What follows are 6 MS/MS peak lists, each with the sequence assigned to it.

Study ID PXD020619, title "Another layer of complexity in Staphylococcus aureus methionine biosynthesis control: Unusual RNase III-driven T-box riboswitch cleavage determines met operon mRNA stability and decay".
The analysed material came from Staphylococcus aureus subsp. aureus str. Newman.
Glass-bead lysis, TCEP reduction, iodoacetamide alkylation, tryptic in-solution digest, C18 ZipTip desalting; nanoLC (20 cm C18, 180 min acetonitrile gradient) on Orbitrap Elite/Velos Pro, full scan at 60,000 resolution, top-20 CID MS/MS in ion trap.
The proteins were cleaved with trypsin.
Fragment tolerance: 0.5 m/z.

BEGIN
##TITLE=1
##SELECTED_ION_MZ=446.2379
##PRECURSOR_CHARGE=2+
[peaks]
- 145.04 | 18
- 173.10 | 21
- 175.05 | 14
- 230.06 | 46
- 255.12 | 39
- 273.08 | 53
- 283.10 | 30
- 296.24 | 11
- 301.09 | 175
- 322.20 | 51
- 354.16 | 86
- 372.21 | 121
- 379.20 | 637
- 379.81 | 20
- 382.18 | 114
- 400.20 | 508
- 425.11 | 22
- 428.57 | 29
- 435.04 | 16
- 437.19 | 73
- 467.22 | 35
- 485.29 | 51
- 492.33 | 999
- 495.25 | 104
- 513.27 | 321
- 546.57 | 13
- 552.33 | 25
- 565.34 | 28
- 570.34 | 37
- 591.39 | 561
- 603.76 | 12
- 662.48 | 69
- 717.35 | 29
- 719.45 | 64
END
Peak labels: 145.04 = a2; 173.10 = b2; 175.05 = y1; 230.06 = b3; 273.08 = a4; 283.10 = b4-H2O; 301.09 = b4; 322.20 = y2; 372.21 = a5; 379.20 = y3; 382.18 = b5-H2O; 400.20 = b5; 485.29 = a6; 492.33 = y4; 495.25 = b6-H2O; 513.27 = b6; 552.33 = b7-H2O; 570.34 = b7; 591.39 = y5; 662.48 = y6; 717.35 = b8; 719.45 = y7
Match: N[+0.9840]GGAVIGFR
Estimated probability: 0.99
Modifications: deamidation on N1
Bonds covered: 7 of 8
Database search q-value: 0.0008

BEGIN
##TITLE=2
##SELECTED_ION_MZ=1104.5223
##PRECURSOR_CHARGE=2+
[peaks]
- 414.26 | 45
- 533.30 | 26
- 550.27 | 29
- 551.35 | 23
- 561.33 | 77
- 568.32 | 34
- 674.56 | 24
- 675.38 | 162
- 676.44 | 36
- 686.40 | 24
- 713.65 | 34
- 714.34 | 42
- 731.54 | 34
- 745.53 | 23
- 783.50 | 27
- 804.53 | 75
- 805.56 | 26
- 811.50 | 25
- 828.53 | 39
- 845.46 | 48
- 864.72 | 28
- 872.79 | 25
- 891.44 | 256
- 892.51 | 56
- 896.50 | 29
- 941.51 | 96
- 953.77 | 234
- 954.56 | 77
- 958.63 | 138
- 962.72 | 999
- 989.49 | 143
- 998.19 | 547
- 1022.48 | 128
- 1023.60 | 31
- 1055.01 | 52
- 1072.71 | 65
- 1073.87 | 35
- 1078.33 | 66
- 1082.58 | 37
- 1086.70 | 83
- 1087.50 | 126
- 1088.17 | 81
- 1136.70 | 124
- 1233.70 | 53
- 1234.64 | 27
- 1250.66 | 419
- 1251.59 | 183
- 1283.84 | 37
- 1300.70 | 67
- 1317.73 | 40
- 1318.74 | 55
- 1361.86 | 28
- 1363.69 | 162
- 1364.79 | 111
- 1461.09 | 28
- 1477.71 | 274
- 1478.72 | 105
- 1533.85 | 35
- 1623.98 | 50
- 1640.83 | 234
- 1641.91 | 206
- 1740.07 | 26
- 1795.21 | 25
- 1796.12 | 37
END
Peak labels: 414.26 = y3; 550.27 = b6-H2O; 561.33 = y4; 568.32 = b6; 675.38 = y5; 676.44 = y5 isotope; 714.34 = b7-NH3; 731.54 = b7; 804.53 = y6; 805.56 = y6 isotope; 828.53 = b8-NH3; 845.46 = b8; 891.44 = y7; 892.51 = y7 isotope; 941.51 = b9-NH3; 953.77 = y16-H2O 2+; 958.63 = b9; 962.72 = y16 2+; 998.19 = y17 2+; 1022.48 = y8; 1023.60 = y8 isotope; 1055.01 = y18 2+; 1072.71 = b10; 1073.87 = b10 isotope; 1136.70 = y9; 1250.66 = y10; 1251.59 = y10 isotope; 1300.70 = b12-NH3; 1317.73 = b12; 1363.69 = y11; 1364.79 = y11 isotope; 1477.71 = y12; 1478.72 = y12 isotope; 1533.85 = b14; 1640.83 = y13; 1641.91 = y13 isotope
Match: VNAPSVYNINNMSENFTQR[+10.0083]
Estimated probability: 0.99
Modifications: a heavy SILAC label on R19
Bonds covered: 14 of 18
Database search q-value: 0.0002

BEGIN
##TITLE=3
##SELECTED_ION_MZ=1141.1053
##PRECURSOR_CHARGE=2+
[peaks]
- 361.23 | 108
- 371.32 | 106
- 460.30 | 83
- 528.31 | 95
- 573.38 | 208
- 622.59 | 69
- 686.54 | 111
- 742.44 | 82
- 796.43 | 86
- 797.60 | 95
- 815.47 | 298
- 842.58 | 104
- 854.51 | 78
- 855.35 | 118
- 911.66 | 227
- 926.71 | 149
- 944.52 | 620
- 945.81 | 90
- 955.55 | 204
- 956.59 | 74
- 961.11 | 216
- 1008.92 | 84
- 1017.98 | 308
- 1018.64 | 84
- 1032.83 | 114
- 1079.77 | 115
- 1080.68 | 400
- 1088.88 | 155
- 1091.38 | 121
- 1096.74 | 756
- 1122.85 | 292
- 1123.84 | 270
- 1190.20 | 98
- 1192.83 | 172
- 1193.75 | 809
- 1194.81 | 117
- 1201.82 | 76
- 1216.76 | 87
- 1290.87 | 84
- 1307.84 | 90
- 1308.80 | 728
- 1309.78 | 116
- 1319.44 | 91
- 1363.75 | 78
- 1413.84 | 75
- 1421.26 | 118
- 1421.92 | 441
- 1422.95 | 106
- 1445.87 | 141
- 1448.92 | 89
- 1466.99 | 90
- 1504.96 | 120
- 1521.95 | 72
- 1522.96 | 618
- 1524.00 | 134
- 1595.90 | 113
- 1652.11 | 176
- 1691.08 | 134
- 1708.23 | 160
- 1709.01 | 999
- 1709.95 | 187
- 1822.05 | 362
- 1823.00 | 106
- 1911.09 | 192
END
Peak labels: 361.23 = b3; 371.32 = y3; 460.30 = b4; 573.38 = y5 or b5; 686.54 = y6; 742.44 = b7-NH3; 797.60 = y7-H2O; 815.47 = y7; 842.58 = b8-H2O; 855.35 = y15 2+ or b15 2+; 911.66 = y16 2+; 944.52 = y8; 955.55 = b9-H2O; 961.11 = y17 2+; 1017.98 = y18 2+; 1080.68 = y9; 1193.75 = y10; 1194.81 = y10 isotope; 1201.82 = b11; 1308.80 = y11; 1309.78 = y11 isotope; 1421.92 = y12; 1422.95 = y12 isotope; 1448.92 = b13-H2O; 1466.99 = b13; 1504.96 = y13-H2O; 1522.96 = y13; 1524.00 = y13 isotope; 1595.90 = b14; 1691.08 = b15-H2O; 1709.01 = y15; 1709.95 = y15 isotope; 1822.05 = y16; 1823.00 = y16 isotope; 1911.09 = b17
Match: VFNVLGETIDLK[+8.0142]EEISDSVR[+10.0083]
Estimated probability: 0.99
Modifications: a heavy SILAC label on K12 and a heavy SILAC label on R20
Bonds covered: 13 of 19
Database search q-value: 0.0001

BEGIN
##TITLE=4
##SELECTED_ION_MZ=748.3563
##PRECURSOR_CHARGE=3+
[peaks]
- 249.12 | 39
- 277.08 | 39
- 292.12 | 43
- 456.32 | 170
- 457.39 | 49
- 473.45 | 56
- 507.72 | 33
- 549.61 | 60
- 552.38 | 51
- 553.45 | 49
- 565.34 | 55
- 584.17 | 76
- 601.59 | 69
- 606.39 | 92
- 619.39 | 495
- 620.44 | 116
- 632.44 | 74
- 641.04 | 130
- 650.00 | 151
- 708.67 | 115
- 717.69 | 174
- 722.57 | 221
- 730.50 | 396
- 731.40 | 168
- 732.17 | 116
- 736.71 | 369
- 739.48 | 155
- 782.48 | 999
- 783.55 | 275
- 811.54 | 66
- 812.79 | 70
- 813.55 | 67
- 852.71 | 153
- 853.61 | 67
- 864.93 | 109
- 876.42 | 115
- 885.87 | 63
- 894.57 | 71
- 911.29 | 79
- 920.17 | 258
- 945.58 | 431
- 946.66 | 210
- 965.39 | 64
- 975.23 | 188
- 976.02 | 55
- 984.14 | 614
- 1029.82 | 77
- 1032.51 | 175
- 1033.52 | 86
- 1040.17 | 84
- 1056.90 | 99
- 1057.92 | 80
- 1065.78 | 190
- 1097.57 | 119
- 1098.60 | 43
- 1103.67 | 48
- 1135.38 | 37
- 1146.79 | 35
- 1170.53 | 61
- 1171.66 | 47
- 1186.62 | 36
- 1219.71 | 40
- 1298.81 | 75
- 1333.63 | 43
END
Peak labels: 249.12 = a2; 277.08 = b2; 456.32 = y4; 457.39 = y4 isotope; 473.45 = y7 2+; 552.38 = b4; 606.39 = b10 2+; 619.39 = y5; 620.44 = y5 isotope; 641.04 = b11-H2O 2+; 650.00 = b11 2+; 722.57 = b12-H2O 2+; 782.48 = y6; 783.55 = y6 isotope; 812.79 = b13 2+; 894.57 = b14 2+; 920.17 = y15 2+; 945.58 = y7; 946.66 = y7 isotope; 965.39 = b8-NH3; 984.14 = y16 2+; 1032.51 = y8; 1033.52 = y8 isotope; 1040.17 = b17-H2O 2+; 1065.78 = y17 2+; 1097.57 = b9; 1098.60 = b9 isotope
Match: IYKFN[+0.9840]GEEDNSYYYPVIK
Estimated probability: 0.90
Modifications: deamidation on N5
Bonds covered: 10 of 17
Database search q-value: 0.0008

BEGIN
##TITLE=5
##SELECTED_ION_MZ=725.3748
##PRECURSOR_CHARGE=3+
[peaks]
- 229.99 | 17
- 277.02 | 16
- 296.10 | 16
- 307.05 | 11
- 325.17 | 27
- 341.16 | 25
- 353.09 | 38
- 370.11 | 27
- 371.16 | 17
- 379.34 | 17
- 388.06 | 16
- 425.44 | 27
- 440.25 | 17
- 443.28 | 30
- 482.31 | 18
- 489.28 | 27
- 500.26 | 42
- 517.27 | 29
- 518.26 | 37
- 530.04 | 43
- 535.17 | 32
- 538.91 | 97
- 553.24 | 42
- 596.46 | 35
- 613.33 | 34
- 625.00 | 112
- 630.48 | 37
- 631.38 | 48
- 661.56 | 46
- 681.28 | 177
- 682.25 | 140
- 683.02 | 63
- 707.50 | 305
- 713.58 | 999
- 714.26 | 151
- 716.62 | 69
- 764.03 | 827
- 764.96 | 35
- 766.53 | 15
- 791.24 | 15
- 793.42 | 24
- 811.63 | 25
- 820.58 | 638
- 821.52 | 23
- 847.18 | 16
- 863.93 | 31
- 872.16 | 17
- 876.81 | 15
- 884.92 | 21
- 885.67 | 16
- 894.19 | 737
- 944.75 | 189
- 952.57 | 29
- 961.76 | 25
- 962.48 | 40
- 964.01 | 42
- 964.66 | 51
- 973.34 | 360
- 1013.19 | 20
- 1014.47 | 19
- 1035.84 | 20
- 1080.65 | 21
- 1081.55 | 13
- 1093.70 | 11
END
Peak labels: 370.11 = b4-H2O; 517.27 = b5-H2O; 518.26 = b5-NH3; 535.17 = b5; 538.91 = y9 2+; 625.00 = y11 2+; 681.28 = y18-H2O 3+; 764.03 = y13 2+; 793.42 = b7-H2O; 820.58 = y14 2+; 894.19 = y15 2+; 944.75 = y16 2+; 973.34 = y17 2+
Match: DNGTFIYDGDEPLLK[+8.0142]PHVK[+8.0142]
Estimated probability: 0.99
Modifications: a heavy SILAC label on K15 and a heavy SILAC label on K19
Bonds covered: 7 of 18
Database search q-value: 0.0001

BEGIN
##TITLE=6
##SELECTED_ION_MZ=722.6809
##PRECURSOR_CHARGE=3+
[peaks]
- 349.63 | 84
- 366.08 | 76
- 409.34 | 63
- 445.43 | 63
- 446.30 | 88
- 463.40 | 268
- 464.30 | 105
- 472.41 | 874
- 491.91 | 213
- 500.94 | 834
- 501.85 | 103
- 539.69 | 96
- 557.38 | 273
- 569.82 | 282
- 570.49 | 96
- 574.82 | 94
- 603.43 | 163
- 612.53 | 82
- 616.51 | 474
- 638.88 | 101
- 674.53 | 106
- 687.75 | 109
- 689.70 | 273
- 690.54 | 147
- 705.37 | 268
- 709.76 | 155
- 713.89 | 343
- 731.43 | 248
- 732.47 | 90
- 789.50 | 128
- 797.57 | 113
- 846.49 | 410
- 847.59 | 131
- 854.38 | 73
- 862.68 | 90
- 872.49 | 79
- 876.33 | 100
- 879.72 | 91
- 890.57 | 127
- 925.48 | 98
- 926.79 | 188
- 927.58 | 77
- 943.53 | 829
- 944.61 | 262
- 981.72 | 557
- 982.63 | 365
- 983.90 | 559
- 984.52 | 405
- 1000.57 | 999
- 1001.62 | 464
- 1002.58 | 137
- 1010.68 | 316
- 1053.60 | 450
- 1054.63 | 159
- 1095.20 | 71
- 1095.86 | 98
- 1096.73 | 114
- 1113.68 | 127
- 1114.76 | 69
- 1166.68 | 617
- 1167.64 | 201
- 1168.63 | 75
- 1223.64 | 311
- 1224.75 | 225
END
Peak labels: 409.34 = y3; 472.41 = y9 2+; 500.94 = y10 2+; 557.38 = y11 2+; 574.82 = b11-H2O 2+; 603.43 = y5; 612.53 = b12 2+; 638.88 = y12 2+; 674.53 = y6; 689.70 = y13 2+; 731.43 = y7; 732.47 = y7 isotope; 789.50 = b8; 846.49 = y8; 847.59 = y8 isotope; 862.68 = y16 2+; 872.49 = b9-H2O; 879.72 = b18 2+; 890.57 = b9; 925.48 = y9-H2O; 926.79 = y18 2+; 943.53 = y9; 944.61 = y9 isotope; 983.90 = y19 2+; 1000.57 = y10; 1001.62 = y10 isotope; 1010.68 = b20 2+; 1053.60 = b10; 1054.63 = b10 isotope; 1113.68 = y11; 1114.76 = y11 isotope; 1166.68 = b11; 1167.64 = b11 isotope; 1223.64 = b12; 1224.75 = b12 isotope
Match: AKDGASC[+57.0215]VTYIGPN[+0.9840]GAGHYVK
Estimated probability: 0.98
Modifications: carbamidomethylation on C7 and deamidation on N14
Bonds covered: 14 of 20
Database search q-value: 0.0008